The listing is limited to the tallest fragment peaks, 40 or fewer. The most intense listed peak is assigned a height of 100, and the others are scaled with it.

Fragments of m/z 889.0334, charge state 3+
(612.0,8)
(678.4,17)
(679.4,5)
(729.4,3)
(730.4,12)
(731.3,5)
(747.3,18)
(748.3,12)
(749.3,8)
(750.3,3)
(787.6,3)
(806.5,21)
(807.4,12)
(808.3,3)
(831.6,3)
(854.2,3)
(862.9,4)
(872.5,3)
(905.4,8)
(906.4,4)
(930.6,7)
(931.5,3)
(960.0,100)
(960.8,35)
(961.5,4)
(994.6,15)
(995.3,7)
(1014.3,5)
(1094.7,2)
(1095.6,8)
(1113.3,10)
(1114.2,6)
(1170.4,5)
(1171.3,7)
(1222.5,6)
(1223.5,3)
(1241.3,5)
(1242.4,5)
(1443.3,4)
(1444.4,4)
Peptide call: C[+45.9877]DVINGVPTC[+45.9877]SC[+45.9877]LPGYVGAPLSGC[+45.9877]R
Confidence: 90%
PTMs: methylthio (MMTS) blocking on C1, methylthio (MMTS) blocking on C10, methylthio (MMTS) blocking on C12 and methylthio (MMTS) blocking on C24
Monoisotopic mass: 2664.0829 Da
Precursor mass error: -1.7 ppm
Explained intensity: 60%
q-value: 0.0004
Source protein: EGF-like domain-containing protein (BEMITA_LOCUS4861, A0A9P0C472)
Protein positions: 163-187
Measured neutral mass: 2664.078 Da
Assignments: 612.0 y12++, 678.4 y6, 679.4 y6 M+1, 729.4 b7-H2O, 747.3 b7, 749.3 y7, 750.3 y7 M+1, 806.5 y8, 807.4 y8 M+1, 905.4 y9, 906.4 y9 M+1, 930.6 b17++, 960.0 y18++, 994.6 b19++, 1222.5 y12, 1223.5 y12 M+1

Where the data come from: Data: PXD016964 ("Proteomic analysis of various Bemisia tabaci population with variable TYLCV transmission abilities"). Material from Bemisia tabaci was analysed. Sample conditions: material: whole adult insects; medium: cotton seedlings. Enzymatic digestion was performed using trypsin. The mass spectrometer used for acquisition was LTQ Orbitrap Velos. Expect fragment mass errors of up to 0.5 m/z.